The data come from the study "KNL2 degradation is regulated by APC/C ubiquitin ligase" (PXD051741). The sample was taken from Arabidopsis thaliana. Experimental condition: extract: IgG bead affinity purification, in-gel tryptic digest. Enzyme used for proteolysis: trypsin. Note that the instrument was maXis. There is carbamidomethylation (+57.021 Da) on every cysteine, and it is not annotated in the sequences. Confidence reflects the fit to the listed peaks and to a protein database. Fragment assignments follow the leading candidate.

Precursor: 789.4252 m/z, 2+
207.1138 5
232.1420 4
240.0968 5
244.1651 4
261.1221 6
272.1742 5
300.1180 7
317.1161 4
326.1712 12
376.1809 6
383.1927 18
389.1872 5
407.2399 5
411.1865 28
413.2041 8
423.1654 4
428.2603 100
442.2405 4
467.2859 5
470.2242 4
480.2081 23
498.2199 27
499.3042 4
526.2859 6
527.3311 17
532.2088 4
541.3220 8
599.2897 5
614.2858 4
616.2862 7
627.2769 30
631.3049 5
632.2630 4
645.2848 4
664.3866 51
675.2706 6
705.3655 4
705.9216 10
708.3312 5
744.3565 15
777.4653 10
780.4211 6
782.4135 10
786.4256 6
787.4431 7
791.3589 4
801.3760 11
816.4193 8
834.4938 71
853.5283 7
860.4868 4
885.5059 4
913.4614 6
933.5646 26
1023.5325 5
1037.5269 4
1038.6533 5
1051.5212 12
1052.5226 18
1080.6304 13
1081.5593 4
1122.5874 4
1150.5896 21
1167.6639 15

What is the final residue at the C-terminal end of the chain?
Residue: arginine (R).

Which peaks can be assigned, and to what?
  428.2603 y4
  834.4938 y8
  664.3866 y6
  627.2769 b6-H2O
  411.1865 b4
  498.2199 b5
  933.5646 y9
  480.2081 b5-H2O
  1150.5896 b11
  383.1927 a4
  527.3311 y5
  744.3565 b7
  1167.6639 y11
  1080.6304 y10
  1051.5212 b10
  801.3760 b8
  777.4653 y7
  780.4211 p-H2O++
  467.2859 y9++
  1023.5325 a10
  407.2399 int. VGLH
  1122.5874 a11
  645.2848 b6
  470.2242 a5
  232.1420 y2

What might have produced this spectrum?
(pyro)-QEGLSFVGLHVPVGR (very strong)

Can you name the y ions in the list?
y2, y4, y5, y6, y7, y8, y9, y10 and y11.

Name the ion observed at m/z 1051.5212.
m/z 1051.5212, ion b10, the first 10 residues (QEGLSFVGLH), charge 1+.